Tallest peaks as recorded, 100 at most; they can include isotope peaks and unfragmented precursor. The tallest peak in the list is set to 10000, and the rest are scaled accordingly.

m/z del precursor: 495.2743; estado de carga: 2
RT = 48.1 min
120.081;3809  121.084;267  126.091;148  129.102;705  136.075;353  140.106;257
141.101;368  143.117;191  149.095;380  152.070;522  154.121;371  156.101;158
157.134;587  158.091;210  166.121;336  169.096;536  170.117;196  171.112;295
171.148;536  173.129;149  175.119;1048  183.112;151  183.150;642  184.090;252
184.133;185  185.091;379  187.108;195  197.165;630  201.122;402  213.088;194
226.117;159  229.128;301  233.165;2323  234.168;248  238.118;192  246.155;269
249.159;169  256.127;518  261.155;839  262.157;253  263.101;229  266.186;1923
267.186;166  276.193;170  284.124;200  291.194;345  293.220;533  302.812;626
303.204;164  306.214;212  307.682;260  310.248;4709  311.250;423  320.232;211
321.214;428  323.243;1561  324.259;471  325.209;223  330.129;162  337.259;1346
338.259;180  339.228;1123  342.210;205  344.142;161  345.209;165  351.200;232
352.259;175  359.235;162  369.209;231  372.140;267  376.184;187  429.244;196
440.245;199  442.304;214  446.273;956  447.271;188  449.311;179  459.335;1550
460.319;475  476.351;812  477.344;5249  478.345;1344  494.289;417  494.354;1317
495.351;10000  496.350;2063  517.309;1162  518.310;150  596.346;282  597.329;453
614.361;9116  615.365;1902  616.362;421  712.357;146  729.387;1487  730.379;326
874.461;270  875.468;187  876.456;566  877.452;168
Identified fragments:
175.119 → y1 +R
246.155 → y2 +A
359.235 → y3 +L
446.273 → y4 +S
517.309 → y5 +A
614.361 → y6 +P
307.682 → y6++
729.387 → y7 +D
876.456 → y8 +F
261.155 → b2 +IF
376.184 → b3 +D
158.091 → y1-NH3
229.128 → y2-NH3
342.210 → y3-NH3
429.244 → y4-NH3
596.346 → y6-H2O
597.329 → y6-NH3
712.357 → y7-NH3
233.165 → a2
238.118 → internal-PAS-H2O
256.127 → internal-PAS
284.124 → internal-DPA
369.209 → internal-PASL
120.081 → imm F
121.084 → imm F 13C
234.168 → a2 13C
262.157 → b2 13C
518.310 → y5 13C
615.365 → y6 13C
877.452 → y8 13C
ID: IFDPASLAR
Probability correct: 99%
Other candidates: none close
Modifications: none
Formula: C45H72N12O13
Share of listed intensity explained: 36%
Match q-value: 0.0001
Order taken from the database: none

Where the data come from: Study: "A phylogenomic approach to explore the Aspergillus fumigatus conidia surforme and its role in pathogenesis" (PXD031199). Conditions of this sample: material: conidial surface peptides (trypsin shaving); medium: potato dextrose agar. Proteins were proteolysed with trypsin. Acquisition was done on Q Exactive HF.